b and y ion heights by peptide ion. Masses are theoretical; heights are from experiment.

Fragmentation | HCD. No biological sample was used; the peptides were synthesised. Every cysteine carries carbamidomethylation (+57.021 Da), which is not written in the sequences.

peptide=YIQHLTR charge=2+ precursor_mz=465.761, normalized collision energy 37
> 175.119 | 390 y1
> 263.658 | 220 y4(2+)
> 276.167 | 270 y2
> 277.155 | 90 b2
> 327.688 | 30 y5(2+)
> 384.230 | 50 y6(2+)
> 389.251 | 450 y3
> 405.213 | 30 b3
> 526.310 | 810 y4
> 654.368 | 1000 y5
> 767.452 | 180 y6

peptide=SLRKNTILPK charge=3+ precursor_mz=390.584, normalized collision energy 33
> 147.113 | 310 y1
> 201.123 | 70 b2
> 244.166 | 1000 y2
> 300.185 | 110 b5(2+)
> 350.709 | 100 b6(2+)
> 357.250 | 220 y3
> 407.251 | 130 b7(2+)
> 463.793 | 30 b8(2+)
> 470.334 | 60 y4
> 485.319 | 200 b4
> 571.381 | 60 y5
> 599.362 | 130 b5
> 700.410 | 110 b6
> 813.494 | 110 b7
> 926.578 | 50 b8

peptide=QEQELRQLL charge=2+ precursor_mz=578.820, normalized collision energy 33
> 132.102 | 210 y1
> 245.186 | 110 y2
> 258.108 | 380 b2
> 373.245 | 20 y3
> 386.167 | 40 b3
> 392.701 | 40 b6(2+)
> 456.730 | 70 b7(2+)
> 513.272 | 210 b8(2+)
> 515.210 | 20 b4
> 529.346 | 470 y4
> 642.430 | 610 y5
> 771.472 | 630 y6
> 784.395 | 140 b6
> 899.531 | 1000 y7
> 912.453 | 90 b7
> 1028.573 | 210 y8

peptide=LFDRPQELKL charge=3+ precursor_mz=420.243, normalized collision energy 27
> 132.102 | 120 y1
> 260.197 | 160 y2
> 261.160 | 40 b2
> 373.281 | 70 y3
> 442.272 | 90 y7(2+)
> 443.725 | 20 b7(2+)
> 499.785 | 590 y8(2+)
> 564.314 | 70 b9(2+)
> 573.319 | 1000 y9(2+)
> 886.442 | 370 b7
> 999.526 | 20 b8

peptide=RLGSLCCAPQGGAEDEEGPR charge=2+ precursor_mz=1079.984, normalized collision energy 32
> 175.119 | 130 y1
> 272.172 | 120 y2
> 329.193 | 710 y3
> 458.236 | 250 y4
> 587.278 | 1000 y5
> 702.305 | 200 y6
> 847.391 | 120 b7
> 918.428 | 370 b8
> 1016.428 | 100 y10
> 1143.540 | 150 b10
> 1241.539 | 270 y12
> 1312.576 | 150 y13
> 1457.662 | 230 b14
> 1472.607 | 120 y14
> 1572.689 | 900 b15
> 1701.732 | 150 b16
> 1830.775 | 350 b17
> 1887.796 | 120 b18

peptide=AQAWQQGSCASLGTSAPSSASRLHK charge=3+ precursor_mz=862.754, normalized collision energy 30
> 147.113 | 87 y1
> 200.103 | 1000 b2
> 271.140 | 826 b3
> 284.172 | 72 y2
> 356.217 | 58 y6(2+)
> 457.219 | 319 b4
> 491.775 | 232 y9(2+)
> 527.294 | 87 y10(2+)
> 553.357 | 72 y4
> 585.278 | 159 b5
> 649.844 | 174 y13(2+)
> 749.902 | 101 y15(2+)
> 785.421 | 87 y16(2+)
> 865.436 | 101 y17(2+)
> 937.463 | 884 y19(2+)
> 982.543 | 768 y9
> 1001.492 | 565 y20(2+)
> 1053.580 | 159 y10
> 1065.521 | 609 y21(2+)
> 1140.612 | 130 y11
> 1158.561 | 319 y22(2+)
> 1194.080 | 667 y23(2+)
> 1241.660 | 87 y12
> 1298.681 | 261 y13

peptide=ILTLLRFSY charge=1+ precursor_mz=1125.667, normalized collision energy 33
> 227.175 | 330 b2
> 328.223 | 1000 b3
> 441.307 | 350 b4
> 554.391 | 180 b5
> 572.283 | 520 y4
> 710.492 | 760 b6
> 857.561 | 230 b7
> 944.593 | 280 b8